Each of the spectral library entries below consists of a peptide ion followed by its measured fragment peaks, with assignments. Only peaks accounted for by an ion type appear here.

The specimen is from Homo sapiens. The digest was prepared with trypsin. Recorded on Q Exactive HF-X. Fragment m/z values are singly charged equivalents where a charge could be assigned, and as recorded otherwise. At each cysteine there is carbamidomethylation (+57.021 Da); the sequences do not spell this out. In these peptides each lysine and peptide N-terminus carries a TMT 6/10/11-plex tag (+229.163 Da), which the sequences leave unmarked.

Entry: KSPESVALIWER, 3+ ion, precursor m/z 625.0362
```
102.05: 63 imm. E
158.09: 60 y1-NH3
159.09: 192 imm. W
175.12: 433 y1
230.17: 903 tag ion
473.21: 51 y3-NH3
490.24: 48 y3
559.43: 86 a1
587.43: 122 b1
603.32: 50 y4
646.47: 169 a2
674.46: 97 b2
787.45: 106 y6
872.56: 123 a4
900.56: 183 b4
959.59: 72 a5
973.55: 106 y8
987.59: 211 b5
1058.66: 167 a6
1086.66: 266 b6
1157.69: 645 b7
1199.64: 122 y10
1270.78: 398 b8
1286.67: 99 y11
1873.09: 1000 p
```
Estimated probability: 0.99

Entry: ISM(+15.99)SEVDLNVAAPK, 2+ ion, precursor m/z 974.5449
```
230.17: 825 tag ion
315.26: 142 a1
343.25: 152 b1
376.28: 181 y1
402.29: 43 a2
430.29: 72 b2
473.33: 1000 y2
513.32: 33 b3-CH4SO
544.37: 198 y3
615.40: 139 y4
714.47: 58 y5
729.40: 101 b5-CH4SO
793.40: 50 b5
828.47: 55 b6-CH4SO
941.60: 60 y7
943.49: 83 b7-CH4SO
1007.49: 76 b7
1056.57: 33 b8-CH4SO
1120.57: 52 b8
1170.62: 111 b9-CH4SO
1234.62: 48 b9
1269.69: 98 b10-CH4SO
1340.73: 110 b11-CH4SO
1411.77: 107 b12-CH4SO
```
Estimated probability: 0.99

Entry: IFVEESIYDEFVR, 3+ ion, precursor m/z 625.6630
```
102.05: 419 imm. E
120.08: 182 imm. F
136.08: 627 imm. Y
175.12: 406 y1
230.17: 430 tag ion
257.16: 105 y2-NH3
274.19: 80 y2
315.26: 145 a1
343.25: 395 b1
392.14: 79 int DEF
408.14: 167 int YDE
421.26: 248 y3
490.32: 800 b2
532.29: 71 y4-H2O
550.30: 676 y4
561.40: 111 a3
589.39: 776 b3
665.33: 531 y5
690.44: 88 a4
718.43: 733 b4
819.48: 86 a5
828.39: 1000 y6
847.48: 420 b5
906.51: 85 a6
916.50: 488 b6-H2O
934.51: 392 b6
941.47: 149 y7
1028.50: 142 y8
```
Estimated probability: 0.99